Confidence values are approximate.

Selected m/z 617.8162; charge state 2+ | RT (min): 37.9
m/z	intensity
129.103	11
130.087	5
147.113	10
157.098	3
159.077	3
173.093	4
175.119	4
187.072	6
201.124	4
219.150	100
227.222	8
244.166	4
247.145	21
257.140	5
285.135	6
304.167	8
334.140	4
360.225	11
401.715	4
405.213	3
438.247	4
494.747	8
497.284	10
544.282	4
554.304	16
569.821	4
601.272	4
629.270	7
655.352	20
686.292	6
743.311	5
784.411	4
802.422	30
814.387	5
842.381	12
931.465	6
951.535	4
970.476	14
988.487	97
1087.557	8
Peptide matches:
#1 FVGEFTGHGGVK | 99%
Theoretical neutral mass: 1233.6142 Da
Mass error: +2.9 ppm
Backbone bonds with an ion: 9 of 11
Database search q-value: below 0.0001
Source protein: NADH dehydrogenase [ubiquinone] 1 alpha subcomplex subunit 12 (ndufa12, Q498W6)
Protein positions: 11-22
Taxon: Danio rerio
Order taken from the database: G9-V11
Annotation:
129.103	11	y1-H2O
130.087	5	y1-NH3
147.113	10	y1
157.098	3	int. VG
159.077	3	int. TG
173.093	4	?
175.119	4	?
187.072	6	int. GE
201.124	4	?
219.150	100	a2
227.222	8	?
244.166	4	?
247.145	21	b2
257.140	5	?
285.135	6	?
304.167	8	b3
334.140	4	int. GEF
360.225	11	y4
401.715	4	y8++
405.213	3	?
438.247	4	?
494.747	8	y10++
497.284	10	y5
544.282	4	y11++
554.304	16	y6
569.821	4	?
601.272	4	?
629.270	7	?
655.352	20	y7
686.292	6	?
743.311	5	?
784.411	4	y8-H2O
802.422	30	y8
814.387	5	?
842.381	12	?
931.465	6	y9
951.535	4	?
970.476	14	y10-H2O
988.487	97	y10
1087.557	8	y11

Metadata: Taxonomy: Danio rerio. The study asks how the germline-specific cap-binding protein eIF4E1b stores and represses maternal mRNAs in zebrafish. Interaction partners were identified by anti-GFP immunoprecipitation with mass spectrometry from oocytes and embryos expressing GFP-tagged eIF4E1b or eIF4E1c, with wild-type lysates as bead controls. TMT proteomics of embryo stages and proteomics of mutant gonads were also performed. Protease: trypsin. The data were collected using HCD fragmentation.